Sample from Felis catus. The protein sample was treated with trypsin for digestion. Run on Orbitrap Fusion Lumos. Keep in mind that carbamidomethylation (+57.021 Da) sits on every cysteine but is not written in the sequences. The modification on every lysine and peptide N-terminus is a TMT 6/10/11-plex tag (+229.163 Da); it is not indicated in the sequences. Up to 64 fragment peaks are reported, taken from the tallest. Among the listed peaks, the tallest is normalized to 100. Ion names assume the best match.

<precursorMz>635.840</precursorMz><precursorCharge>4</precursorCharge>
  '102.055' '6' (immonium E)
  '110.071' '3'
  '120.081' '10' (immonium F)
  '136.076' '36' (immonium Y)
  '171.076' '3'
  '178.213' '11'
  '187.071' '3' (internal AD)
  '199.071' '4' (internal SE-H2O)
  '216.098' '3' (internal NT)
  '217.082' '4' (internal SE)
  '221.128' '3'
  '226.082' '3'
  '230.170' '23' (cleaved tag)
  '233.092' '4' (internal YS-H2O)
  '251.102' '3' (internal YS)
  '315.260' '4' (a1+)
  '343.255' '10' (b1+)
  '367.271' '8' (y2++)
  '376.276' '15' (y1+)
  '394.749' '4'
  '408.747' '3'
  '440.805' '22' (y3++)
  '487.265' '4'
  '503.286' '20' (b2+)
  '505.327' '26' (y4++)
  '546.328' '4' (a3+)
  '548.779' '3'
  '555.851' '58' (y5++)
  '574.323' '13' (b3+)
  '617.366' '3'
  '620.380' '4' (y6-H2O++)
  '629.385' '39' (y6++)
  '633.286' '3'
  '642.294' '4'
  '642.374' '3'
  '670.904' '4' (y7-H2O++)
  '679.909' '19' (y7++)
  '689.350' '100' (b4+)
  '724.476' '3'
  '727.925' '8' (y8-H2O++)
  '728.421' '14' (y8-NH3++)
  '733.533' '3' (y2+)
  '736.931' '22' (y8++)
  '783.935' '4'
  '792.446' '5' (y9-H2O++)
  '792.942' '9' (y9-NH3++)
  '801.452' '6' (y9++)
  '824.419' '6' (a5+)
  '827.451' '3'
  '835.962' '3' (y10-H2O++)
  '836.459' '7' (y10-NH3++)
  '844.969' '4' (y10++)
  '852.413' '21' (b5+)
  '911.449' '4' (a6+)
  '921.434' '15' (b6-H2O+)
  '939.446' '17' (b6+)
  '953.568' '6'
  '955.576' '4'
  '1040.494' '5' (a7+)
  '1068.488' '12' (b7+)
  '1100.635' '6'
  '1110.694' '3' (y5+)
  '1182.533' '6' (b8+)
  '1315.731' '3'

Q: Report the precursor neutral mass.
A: M = (m/z − 1.00728) × 4 = 2539.331 Da.

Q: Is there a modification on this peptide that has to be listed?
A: No.

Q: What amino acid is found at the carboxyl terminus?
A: Residue: lysine (K).

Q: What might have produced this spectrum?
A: LCADYSENTFTEFKK [near certain, 99%]

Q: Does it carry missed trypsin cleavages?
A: After K14; 1 in total.